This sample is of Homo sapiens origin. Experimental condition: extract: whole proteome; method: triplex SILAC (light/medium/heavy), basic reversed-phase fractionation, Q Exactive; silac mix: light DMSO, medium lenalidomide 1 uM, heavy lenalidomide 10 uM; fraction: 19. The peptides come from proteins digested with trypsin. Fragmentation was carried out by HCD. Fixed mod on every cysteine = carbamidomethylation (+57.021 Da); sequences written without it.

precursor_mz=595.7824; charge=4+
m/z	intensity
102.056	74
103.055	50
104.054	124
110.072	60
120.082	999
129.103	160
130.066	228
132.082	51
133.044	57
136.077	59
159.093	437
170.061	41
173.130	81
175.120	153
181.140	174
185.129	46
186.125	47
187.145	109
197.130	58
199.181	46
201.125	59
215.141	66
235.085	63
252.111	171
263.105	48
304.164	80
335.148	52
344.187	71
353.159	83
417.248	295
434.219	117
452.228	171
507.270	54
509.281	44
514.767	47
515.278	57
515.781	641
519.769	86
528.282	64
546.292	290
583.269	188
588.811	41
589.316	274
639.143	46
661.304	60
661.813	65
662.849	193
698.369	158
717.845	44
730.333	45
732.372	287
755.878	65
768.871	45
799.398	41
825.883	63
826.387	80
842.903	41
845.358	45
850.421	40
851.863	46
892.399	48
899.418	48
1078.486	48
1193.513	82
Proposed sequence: NHTVMFDTLKDWCWELER (near certain)
Modifications: only the fixed ones; Chemical formula: C106H154N28O31S2; Mass error: +9.6 ppm; Matched intensity: 62%; Protein: Myotubularin-related protein 12 (MTMR12, Q9C0I1); Protein's organism: Homo sapiens; Residues the ladder does not order: N1-H2
Annotated peaks: immonium F 120.082; immonium W 159.093; y(3) 417.248; y(4) 546.292; y(5) 732.372; b(5) 583.269; b(2) 252.111; b(4) 452.228; y(1) 175.120; immonium M 104.054; b(4)-H2O 434.219; TL-CO internal 187.145; b(3) 353.159; y(8) 1193.513; TV-CO internal 173.130; y(2) 304.164; y(12)++ iso1 826.387; immonium E 102.056; TL internal 215.141; y(4)-H2O 528.282; y(12)++ 825.883; b(2)-NH3 235.085; immonium H 110.072; y(9)++ 661.304; TV internal 201.125; TL-H2O internal 197.130; immonium C(cam) 133.044; b(3)-H2O 335.148; FD internal 263.105; y(13)++ 899.418; y(6) 892.399; y(7) 1078.486; b(6) 730.333; b(7) 845.358; y(10)++ 717.845